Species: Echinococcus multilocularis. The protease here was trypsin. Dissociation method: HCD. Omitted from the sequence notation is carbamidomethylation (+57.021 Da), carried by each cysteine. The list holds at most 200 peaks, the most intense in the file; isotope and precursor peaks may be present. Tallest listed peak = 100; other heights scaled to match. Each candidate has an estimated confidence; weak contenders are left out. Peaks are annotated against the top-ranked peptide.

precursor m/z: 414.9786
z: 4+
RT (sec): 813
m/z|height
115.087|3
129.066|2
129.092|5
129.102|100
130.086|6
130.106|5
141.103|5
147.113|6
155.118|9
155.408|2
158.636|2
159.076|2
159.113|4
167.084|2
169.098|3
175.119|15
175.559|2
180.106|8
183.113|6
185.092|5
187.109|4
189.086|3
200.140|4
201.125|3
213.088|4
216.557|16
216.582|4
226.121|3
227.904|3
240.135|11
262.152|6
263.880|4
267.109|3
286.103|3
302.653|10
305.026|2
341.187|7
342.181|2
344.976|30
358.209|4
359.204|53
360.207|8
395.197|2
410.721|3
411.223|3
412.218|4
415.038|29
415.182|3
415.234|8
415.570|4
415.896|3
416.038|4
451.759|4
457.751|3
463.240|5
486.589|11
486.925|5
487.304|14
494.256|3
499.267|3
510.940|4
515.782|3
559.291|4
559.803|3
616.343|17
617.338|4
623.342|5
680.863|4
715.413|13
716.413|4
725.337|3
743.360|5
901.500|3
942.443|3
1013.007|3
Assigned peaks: y3 at 359.204, y5 at 616.343, y1 at 175.119, y4 at 487.304, y6 at 715.413, y13+++ at 486.589, y3++ at 180.106, y3 isotope at 360.207, y3-H2O at 341.187, b2-NH3 at 183.113, y2 at 262.152, y13+++ isotope at 486.925, b9-NH3++ at 463.240, y11++ at 623.342, y12++ at 680.863, y6 isotope at 716.413, y10++ at 559.291, b2 at 200.140, y6++ at 358.209, b4 at 412.218, y9++ at 515.782, y8 at 901.500, parent-NH3++++ at 410.721, y3-NH3 at 342.181, b4-NH3 at 395.197
Proposed peptide: KAPDKSESVVEKPSR
Estimated confidence: 99%
Mods: none; Calculated monoisotopic mass: 1655.8842 Da; Bonds covered: 12 of 14; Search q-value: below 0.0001; From protein: Vaccinia related kinase 1 (EmuJ_000536800, A0A068Y6Z7); Organism: Echinococcus multilocularis; Order taken from the database: K1-A2, S8-V9